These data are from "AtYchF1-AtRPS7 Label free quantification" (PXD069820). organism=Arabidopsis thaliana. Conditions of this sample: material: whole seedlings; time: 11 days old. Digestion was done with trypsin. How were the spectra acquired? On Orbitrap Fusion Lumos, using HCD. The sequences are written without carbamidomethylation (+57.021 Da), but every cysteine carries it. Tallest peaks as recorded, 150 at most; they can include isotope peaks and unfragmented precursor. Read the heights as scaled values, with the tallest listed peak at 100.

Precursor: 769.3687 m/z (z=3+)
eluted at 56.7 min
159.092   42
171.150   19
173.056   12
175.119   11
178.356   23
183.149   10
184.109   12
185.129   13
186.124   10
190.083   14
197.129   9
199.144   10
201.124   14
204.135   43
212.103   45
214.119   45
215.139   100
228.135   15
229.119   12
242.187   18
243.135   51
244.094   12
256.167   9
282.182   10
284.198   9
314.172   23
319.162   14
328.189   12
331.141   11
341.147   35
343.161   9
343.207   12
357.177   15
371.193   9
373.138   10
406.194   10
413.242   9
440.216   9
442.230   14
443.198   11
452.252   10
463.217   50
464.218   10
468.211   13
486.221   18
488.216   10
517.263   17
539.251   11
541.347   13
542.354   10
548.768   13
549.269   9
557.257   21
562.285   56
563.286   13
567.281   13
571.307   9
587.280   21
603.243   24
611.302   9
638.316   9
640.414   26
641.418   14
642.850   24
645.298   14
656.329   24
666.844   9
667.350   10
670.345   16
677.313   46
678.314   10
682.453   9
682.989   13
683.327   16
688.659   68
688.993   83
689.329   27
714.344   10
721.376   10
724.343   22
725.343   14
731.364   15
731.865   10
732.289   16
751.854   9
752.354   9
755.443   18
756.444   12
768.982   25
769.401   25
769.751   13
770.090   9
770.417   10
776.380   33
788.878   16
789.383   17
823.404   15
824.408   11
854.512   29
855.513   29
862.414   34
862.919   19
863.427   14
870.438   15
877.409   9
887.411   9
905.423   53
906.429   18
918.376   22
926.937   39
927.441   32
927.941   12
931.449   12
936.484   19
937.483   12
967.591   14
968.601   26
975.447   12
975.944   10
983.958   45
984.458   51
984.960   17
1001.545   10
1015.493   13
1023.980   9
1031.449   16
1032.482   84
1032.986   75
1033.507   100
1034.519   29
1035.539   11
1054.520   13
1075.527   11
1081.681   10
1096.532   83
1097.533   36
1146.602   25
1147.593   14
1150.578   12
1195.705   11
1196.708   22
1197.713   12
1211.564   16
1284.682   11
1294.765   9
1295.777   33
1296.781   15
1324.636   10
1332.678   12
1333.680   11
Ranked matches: {"LEPNEFDEWIKEVDVGSDGK": "99%"}
Mods: none
Formula: C102H152N24O37
Theoretical neutral mass: 2305.0750 Da
Precursor error: +4.0 ppm
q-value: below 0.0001
Peak assignments:
- imm. W, 159.092
- internal-DG, 173.056
- internal-PN-CO, 184.109
- y2-H2O, 186.124
- internal-EV-CO, 201.124
- y2, 204.135
- internal-PN, 212.103
- a2, 215.139
- internal-EV, 229.119
- internal-IK, 242.187
- b2, 243.135
- internal-NE, 244.094
- internal-VDV, 314.172
- y3, 319.162
- internal-EPN, 341.147
- internal-VDVG, 371.193
- y4, 406.194
- y5, 463.217
- y5 13C, 464.218
- internal-PNEF, 488.216
- y10^2+, 517.263
- y6, 562.285
- y6 13C, 563.286
- internal-PNEFD, 603.243
- y12^2+, 666.844
- y12^2+ 13C, 667.350
- y7, 677.313
- y7 13C, 678.314
- y18^3+, 688.659
- y18^3+ 13C, 688.993
- y18^3+ 13C2, 689.329
- y13^2+, 731.364
- y13^2+ 13C, 731.865
- internal-PNEFDE, 732.289
- y8, 776.380
- y14^2+, 788.878
- y14^2+ 13C, 789.383
- y15^2+, 862.414
- y15^2+ 13C, 862.919
- y15^2+ 13C2, 863.427
- y9-H2O, 887.411
- y9, 905.423
- y9 13C, 906.429
- y16^2+, 926.937
- y16^2+ 13C, 927.441
- y16^2+ 13C2, 927.941
- y17-NH3^2+, 975.447
- y17-NH3^2+ 13C, 975.944
- y17^2+, 983.958
- y17^2+ 13C, 984.458
- y17^2+ 13C2, 984.960
- y18^2+, 1032.482
- y18^2+ 13C, 1032.986
- y11, 1146.602
- y12, 1332.678
- y12 13C, 1333.680
Likely interfering peptide: VNLDPEGVFDFSAK (2+), giving b2 214.119, b4 442.230, y4 452.252, y5 567.281, y6 714.344, b7 725.343, y8 870.438, y10 1096.532, y11 1211.564, y12 1324.636